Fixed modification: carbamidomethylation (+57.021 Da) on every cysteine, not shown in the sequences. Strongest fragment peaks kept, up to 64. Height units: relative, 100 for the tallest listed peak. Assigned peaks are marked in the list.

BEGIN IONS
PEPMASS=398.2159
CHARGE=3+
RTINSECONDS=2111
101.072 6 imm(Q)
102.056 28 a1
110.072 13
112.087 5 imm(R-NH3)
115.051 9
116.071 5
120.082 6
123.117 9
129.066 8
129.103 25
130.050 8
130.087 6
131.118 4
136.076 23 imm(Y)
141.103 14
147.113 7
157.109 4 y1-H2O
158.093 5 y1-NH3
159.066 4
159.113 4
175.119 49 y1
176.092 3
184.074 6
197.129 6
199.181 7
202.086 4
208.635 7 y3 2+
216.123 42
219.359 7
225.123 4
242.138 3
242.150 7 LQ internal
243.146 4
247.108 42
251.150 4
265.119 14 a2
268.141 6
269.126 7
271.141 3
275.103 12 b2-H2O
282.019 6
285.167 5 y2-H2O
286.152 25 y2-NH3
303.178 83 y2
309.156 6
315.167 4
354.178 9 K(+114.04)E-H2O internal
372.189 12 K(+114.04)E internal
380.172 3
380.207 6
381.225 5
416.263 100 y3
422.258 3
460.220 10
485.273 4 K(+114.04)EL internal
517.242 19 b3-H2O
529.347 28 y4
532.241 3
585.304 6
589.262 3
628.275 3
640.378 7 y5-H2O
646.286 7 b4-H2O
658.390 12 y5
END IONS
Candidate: EYK(+114.04)ELLQR - almost certain
Calculated mass: 1191.6248 Da
Explained intensity: 59%
Organism: Homo sapiens
Residues whose order the peaks leave open: E1-K3

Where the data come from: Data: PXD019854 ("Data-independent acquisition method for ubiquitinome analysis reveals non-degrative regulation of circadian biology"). Biological source: Homo sapiens. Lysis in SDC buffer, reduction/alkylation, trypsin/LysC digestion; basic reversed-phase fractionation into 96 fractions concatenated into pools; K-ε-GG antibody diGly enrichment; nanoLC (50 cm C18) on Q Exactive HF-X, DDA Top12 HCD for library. Sample details: strain: U2OS; material: cells; treatment: MG132 (proteasome inhibitor); dose: 10 µM; time: 4 h; medium: DMEM with 10% fetal bovine serum; extract: diGly (K-ε-GG) antibody enrichment; fraction: pool P2. Proteolysis: trypsin. MS/MS fragmentation: HCD.